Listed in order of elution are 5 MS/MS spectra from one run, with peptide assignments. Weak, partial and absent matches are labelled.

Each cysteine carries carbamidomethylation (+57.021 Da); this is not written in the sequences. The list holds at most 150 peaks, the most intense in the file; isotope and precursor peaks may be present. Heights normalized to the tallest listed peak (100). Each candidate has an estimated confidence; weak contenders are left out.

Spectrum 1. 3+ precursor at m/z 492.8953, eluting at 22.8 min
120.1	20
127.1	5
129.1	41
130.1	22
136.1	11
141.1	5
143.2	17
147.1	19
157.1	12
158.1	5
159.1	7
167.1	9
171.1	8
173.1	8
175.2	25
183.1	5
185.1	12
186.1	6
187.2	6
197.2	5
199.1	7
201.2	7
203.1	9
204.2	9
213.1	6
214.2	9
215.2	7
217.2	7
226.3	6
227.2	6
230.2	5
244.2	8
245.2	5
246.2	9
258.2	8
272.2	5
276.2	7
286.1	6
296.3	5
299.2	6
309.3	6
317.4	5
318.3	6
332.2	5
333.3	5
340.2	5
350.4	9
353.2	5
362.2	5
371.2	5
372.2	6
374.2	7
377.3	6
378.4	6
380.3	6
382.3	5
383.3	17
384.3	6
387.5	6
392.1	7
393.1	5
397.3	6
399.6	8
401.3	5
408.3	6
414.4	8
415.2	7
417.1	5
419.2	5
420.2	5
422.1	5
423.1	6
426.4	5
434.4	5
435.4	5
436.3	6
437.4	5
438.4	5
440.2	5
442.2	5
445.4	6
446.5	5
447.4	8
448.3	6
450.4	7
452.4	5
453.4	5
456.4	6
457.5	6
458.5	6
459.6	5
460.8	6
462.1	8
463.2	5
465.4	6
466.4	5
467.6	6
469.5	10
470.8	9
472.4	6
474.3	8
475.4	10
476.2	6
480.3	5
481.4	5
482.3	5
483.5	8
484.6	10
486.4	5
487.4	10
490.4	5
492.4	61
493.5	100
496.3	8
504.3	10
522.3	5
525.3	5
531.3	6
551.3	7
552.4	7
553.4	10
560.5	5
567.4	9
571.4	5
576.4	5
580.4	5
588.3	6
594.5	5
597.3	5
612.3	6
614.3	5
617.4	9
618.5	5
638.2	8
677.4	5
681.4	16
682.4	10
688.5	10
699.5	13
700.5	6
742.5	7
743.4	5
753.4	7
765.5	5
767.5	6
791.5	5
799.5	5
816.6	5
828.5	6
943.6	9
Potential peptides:
  TTDSEDFNAIHAR	very high
Molecular formula: C61H93N19O24
Error: -0.0 ppm
Backbone bonds with an ion: 11 of 12
Neutral mass: 1475.664 Da
Assigned peaks: 120.1 immonium F, 175.2 y1, 203.1 b2, 246.2 y2, 318.3 b3, 383.3 y3, 384.3 y3 isotope, 496.3 y4, 567.4 y5, 681.4 y6, 688.5 y12++, 828.5 y7, 943.6 y8

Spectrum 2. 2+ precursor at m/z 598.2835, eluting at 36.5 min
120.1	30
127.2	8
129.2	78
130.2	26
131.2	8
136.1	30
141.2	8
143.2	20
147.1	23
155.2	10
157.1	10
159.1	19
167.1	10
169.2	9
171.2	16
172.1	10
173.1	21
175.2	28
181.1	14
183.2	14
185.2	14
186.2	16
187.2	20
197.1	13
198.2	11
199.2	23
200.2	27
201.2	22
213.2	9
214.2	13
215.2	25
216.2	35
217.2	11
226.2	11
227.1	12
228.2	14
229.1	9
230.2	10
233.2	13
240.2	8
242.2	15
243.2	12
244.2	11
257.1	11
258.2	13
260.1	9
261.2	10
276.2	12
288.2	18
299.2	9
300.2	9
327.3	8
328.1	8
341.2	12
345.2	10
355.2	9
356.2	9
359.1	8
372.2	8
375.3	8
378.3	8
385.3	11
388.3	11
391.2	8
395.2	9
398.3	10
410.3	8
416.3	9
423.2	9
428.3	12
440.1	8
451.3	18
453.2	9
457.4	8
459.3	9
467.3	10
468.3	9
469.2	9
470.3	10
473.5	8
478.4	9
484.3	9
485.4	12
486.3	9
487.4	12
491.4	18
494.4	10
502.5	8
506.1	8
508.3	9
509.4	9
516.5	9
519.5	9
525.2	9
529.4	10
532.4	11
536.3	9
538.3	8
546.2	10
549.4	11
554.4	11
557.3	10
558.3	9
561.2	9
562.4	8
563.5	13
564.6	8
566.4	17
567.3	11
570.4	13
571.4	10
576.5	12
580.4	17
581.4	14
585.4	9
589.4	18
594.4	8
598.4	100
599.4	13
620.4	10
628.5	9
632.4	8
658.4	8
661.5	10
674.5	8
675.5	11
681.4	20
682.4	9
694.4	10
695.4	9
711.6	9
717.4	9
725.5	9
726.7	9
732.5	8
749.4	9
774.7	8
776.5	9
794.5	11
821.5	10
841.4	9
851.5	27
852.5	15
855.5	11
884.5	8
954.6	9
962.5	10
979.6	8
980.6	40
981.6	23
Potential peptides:
  SQEGLDDYIR	very high
Molecular formula: C50H78N14O20
Error: +0.6 ppm
Backbone bonds with an ion: 8 of 9
Neutral mass: 1194.552 Da
Assigned peaks: 136.1 immonium Y, 175.2 y1, 199.2 b2-NH3, 216.2 b2, 288.2 y2, 345.2 b3, 451.3 y3, 566.4 y4, 589.4 prec-H2O++, 681.4 y5, 682.4 y5 isotope, 794.5 y6, 851.5 y7, 852.5 y7 isotope, 980.6 y8, 981.6 y8 isotope

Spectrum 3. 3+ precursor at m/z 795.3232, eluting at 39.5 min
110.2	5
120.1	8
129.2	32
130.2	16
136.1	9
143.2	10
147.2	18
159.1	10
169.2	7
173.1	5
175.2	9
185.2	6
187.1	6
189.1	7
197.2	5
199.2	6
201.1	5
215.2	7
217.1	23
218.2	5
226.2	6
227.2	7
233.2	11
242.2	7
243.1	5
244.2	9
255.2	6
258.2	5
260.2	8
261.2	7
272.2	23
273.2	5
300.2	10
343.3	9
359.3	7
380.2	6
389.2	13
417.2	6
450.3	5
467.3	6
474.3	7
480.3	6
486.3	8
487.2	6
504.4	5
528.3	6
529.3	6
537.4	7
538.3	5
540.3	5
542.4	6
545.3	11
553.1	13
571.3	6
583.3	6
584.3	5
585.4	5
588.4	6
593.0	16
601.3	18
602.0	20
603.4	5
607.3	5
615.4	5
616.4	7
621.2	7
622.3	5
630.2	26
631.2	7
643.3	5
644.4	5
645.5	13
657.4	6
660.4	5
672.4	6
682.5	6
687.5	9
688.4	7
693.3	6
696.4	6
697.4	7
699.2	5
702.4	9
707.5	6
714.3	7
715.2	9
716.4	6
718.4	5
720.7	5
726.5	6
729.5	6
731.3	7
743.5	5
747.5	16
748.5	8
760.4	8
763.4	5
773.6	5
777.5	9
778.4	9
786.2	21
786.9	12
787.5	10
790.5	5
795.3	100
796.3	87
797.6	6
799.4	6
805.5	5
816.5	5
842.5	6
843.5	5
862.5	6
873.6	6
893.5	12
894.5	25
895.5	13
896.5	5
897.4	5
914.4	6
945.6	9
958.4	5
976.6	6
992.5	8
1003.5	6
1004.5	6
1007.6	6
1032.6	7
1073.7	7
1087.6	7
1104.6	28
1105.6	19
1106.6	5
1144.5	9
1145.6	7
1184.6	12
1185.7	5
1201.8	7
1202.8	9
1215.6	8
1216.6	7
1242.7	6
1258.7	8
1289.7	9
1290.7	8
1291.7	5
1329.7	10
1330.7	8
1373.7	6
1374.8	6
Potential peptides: no reliable match
Neutral mass: 2382.948 Da

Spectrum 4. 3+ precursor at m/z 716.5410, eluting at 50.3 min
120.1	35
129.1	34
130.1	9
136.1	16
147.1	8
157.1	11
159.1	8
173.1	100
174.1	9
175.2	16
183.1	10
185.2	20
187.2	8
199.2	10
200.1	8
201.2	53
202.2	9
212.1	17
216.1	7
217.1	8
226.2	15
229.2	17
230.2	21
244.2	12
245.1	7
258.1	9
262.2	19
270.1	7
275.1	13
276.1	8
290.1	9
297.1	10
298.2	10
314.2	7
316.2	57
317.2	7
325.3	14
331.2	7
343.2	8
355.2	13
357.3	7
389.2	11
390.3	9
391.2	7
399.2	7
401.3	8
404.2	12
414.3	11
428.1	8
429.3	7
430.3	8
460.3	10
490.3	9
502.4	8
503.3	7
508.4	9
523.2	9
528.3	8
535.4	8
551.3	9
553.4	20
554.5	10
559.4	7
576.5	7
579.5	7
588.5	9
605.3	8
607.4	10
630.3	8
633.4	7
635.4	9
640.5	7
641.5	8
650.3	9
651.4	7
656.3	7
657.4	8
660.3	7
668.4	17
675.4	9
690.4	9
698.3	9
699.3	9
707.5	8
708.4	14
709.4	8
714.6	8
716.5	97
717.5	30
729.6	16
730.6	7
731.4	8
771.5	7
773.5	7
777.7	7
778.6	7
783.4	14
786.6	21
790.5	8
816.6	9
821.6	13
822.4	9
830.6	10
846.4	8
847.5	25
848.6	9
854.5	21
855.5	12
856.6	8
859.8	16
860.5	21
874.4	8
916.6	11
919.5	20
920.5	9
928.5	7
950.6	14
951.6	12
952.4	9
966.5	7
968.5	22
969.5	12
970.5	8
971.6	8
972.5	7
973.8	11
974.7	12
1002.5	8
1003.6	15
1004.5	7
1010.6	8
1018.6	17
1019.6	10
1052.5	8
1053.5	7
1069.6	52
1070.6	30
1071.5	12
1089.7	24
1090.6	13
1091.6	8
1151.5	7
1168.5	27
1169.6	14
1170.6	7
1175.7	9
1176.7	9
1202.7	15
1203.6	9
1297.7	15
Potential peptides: unidentified
Neutral mass: 2146.601 Da

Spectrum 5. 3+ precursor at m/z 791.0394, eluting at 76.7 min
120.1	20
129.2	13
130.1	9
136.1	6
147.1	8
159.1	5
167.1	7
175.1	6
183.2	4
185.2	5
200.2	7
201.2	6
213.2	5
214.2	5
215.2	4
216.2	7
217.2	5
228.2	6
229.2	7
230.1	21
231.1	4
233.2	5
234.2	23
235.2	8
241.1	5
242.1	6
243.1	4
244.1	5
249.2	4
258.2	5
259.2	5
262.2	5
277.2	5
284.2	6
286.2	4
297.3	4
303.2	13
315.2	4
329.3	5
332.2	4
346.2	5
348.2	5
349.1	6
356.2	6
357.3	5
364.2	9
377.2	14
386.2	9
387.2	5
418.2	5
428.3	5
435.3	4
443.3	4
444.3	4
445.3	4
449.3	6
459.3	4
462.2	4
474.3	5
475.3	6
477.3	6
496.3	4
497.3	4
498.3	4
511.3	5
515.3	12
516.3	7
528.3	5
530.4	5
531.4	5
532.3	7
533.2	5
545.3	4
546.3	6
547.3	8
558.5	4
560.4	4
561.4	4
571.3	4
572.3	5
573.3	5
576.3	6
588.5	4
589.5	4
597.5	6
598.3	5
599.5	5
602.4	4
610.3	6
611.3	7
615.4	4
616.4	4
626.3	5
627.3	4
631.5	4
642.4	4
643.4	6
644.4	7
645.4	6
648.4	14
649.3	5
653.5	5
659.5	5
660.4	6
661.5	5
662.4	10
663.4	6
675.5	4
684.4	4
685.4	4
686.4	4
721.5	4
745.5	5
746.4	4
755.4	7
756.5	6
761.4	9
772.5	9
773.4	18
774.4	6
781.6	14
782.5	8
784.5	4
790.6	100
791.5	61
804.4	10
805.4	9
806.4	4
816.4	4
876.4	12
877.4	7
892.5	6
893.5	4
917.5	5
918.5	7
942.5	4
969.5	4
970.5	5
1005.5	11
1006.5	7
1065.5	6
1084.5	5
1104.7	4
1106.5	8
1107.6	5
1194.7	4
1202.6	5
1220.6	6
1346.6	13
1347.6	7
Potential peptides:
  DNFISTIVNFNTEDITEDQR	very high
Molecular formula: C101H155N27O39
Error: -0.5 ppm
Backbone bonds with an ion: 12 of 19
Neutral mass: 2370.096 Da
Assigned peaks: 120.1 immonium F, 175.1 y1, 230.1 b2, 303.2 y2, 377.2 b3, 418.2 y3, 547.3 y4, 576.3 b10++, 648.4 y5, 649.3 y5 isotope, 761.4 y6, 773.4 b7-H2O, 876.4 y7, 877.4 y7 isotope, 1005.5 y8, 1006.5 y8 isotope, 1106.5 y9, 1107.6 y9 isotope, 1220.6 y10

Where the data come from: Species sampled: Exaiptasia diaphana. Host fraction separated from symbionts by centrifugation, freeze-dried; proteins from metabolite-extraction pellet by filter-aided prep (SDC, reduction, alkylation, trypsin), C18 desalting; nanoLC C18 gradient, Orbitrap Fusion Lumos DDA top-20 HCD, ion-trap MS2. Sample conditions: material: host tissue fraction (symbionts removed). Protease for the digest: trypsin. The instrument was Orbitrap Fusion Lumos, and the fragmentation method was HCD. Fragments were measured at unit resolution, so match them within 0.5 m/z.